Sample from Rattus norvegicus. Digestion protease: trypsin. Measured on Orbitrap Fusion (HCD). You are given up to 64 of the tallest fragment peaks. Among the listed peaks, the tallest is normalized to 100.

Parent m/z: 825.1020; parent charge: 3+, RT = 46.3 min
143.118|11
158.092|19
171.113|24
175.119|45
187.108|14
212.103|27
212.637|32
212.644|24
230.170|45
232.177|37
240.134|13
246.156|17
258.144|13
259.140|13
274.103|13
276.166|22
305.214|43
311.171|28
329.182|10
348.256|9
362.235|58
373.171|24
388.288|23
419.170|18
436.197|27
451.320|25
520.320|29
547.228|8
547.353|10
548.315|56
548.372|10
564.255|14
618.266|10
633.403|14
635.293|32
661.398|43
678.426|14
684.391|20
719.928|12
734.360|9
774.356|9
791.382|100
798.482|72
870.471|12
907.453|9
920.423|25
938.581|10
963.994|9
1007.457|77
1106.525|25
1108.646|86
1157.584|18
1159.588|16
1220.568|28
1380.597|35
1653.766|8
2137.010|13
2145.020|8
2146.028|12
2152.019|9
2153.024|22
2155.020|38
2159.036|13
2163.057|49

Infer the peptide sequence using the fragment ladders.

Precursor m/z = 825.1020, charge = 3+, neutral mass = 2472.284 Da.

The y-ion series, read from the C-terminus, with a start of 19.018 (water plus a proton):
y1 175.119: +156.101 = R
y2 276.166: +101.047 = T
y3 436.197: +160.031 = C(+57.02)
y4 564.255: +128.058 = Q
y5 635.293: +71.038 = A
y6 734.360: +99.067 = V
y7 791.382: +57.022 = G
y8 920.423: +129.041 = E
y9 1007.457: +87.034 = S
y10 1106.525: +99.068 = V
y11 1220.568: +114.043 = N
y12 1380.597: +160.029 = C(+57.02)
The whole peptide (MH+) lies 1092.69 above the last y ion, matching a gap, not read here

b series | from N-terminus | start H+ (1.007):
b1 362.235: +361.228 = G with the terminal +304.21
b2 548.315: +186.080 = W
b3 661.398: +113.083 = L/I

Across the two ladders, b 661.398 to the complement of y 1380.597: 432.30 = K(+304.21)

The peptide in the match is [+304.2071]-GWLK[+304.2071]C[+57.0215]NVSEGVAQC[+57.0215]TR, at 2472.286 Da by calculation. Telling L from I takes more than these masses.

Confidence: 0.99
Interpreted peaks: y1 = 175.119 | y2 = 276.166 | y3 = 436.197 | y4 = 564.255 | y5 = 635.293 | y6 = 734.360 | y7 = 791.382 | y8 = 920.423 | y9 = 1007.457 | y10 = 1106.525 | y11 = 1220.568 | y12 = 1380.597 | b1 = 362.235 | b2 = 548.315 | b3 = 661.398 | b4(2+) = 547.353 | b6(2+) = 684.391 | b10(2+) = 870.471 | y1-NH3 = 158.092 | y2-NH3 = 259.140 | y3-NH3 = 419.170 | y4-NH3 = 547.228 | y5-NH3 = 618.266 | y7-NH3 = 774.356 | a2 = 520.320 | a3 = 633.403 | int(VA-CO) = 143.118 | int(VA) = 171.113 | int(VS) = 187.108 | int(SEG) = 274.103 | int(VSEG) = 373.171 | cleaved tag = 305.214